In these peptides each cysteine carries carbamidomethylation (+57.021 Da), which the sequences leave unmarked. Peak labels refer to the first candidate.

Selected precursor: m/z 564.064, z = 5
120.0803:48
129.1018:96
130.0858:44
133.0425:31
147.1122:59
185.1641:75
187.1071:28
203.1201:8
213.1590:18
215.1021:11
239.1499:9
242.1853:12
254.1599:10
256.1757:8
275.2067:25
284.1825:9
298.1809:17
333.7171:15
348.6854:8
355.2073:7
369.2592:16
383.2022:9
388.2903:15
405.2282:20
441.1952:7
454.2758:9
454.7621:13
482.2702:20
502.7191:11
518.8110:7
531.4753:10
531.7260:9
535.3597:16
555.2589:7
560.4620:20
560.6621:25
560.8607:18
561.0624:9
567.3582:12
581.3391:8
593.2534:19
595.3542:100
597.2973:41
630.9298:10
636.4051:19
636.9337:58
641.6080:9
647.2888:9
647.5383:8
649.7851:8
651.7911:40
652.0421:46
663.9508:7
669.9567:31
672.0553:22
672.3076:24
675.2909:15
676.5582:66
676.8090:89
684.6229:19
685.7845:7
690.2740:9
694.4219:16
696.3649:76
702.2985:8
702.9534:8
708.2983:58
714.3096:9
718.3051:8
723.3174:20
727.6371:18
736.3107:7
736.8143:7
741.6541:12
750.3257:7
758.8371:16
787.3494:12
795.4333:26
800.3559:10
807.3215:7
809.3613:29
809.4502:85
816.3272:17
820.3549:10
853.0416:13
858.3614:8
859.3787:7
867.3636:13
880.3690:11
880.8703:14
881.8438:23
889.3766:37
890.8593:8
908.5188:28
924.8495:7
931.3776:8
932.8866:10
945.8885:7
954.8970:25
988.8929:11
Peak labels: 595.3542 = b5 | 129.1018 = y1-H2O | 809.4502 = b7 | 185.1641 = a2 | 147.1122 = y1 | 708.2983 = y17+++ | 636.9337 = y15+++ | 120.0803 = immonium F | 130.0858 = y1-NH3 | 889.3766 = y14++ | 669.9567 = y16+++ | 133.0425 = immonium C(cam) | 809.3613 = y13++ | 187.1071 = internal-VD-CO | 908.5188 = b8 | 954.8970 = y15++ | 275.2067 = y2 | 560.6621 = precursor-NH3^5 | 560.4620 = precursor-H2O^5 | 723.3174 = y11++ | 482.2702 = internal-VRPE | 405.2282 = b7++ | 593.2534 = y14+++ | 636.4051 = y5 | 684.6229 = b17+++ | 727.6371 = b18+++ | 560.8607 = precursor-NH3^5 13C | 213.1590 = b2 | 298.1809 = b5++ | 535.3597 = y4 | 694.4219 = b6 | 369.2592 = b3 | 758.8371 = y12++ | 388.2903 = y3 | 880.8703 = y14-NH3++ | 454.7621 = b8++ | 567.3582 = a5 | 242.1853 = internal-LK | 880.3690 = y14-H2O++ | 215.1021 = internal-VD | 254.1599 = internal-RP | 800.3559 = y13-H2O++ | 641.6080 = b16+++ | 383.2022 = internal-RPE | 714.3096 = y11-H2O++ | 561.0624 = precursor-NH3^5 13C2 | 649.7851 = y10++ | 256.1757 = internal-VR | 441.1952 = internal-PEVD | 945.8885 = y15-H2O++ | 750.3257 = y12-NH3++
Likeliest peptide: LVRPEVDVMCTAFHDNEETFLKK plus a calcium ion in place of two protons (+37.947 Da), site not determined 0.90
From protein: Albumin (ALB, P02768)
Location: 139-161
Protein's organism: Homo sapiens
Neutral mass: 2815.284 Da

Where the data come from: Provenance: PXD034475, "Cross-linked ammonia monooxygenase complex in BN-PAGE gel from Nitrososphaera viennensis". Organism(s): Nitrososphaera viennensis EN76. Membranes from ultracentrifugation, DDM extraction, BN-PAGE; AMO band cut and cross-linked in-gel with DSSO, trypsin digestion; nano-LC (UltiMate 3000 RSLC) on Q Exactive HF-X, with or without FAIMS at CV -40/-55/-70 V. Experimental condition: strain: EN76; material: membrane protein complex (ammonia monooxygenase band); treatment: DSSO cross-linking; medium: freshwater medium with ammonium chloride and pyruvate, continuous culture; extract: DDM membrane extract, BN-PAGE band 7. Peptides were produced with trypsin as the protease. Which fragmentation method? HCD.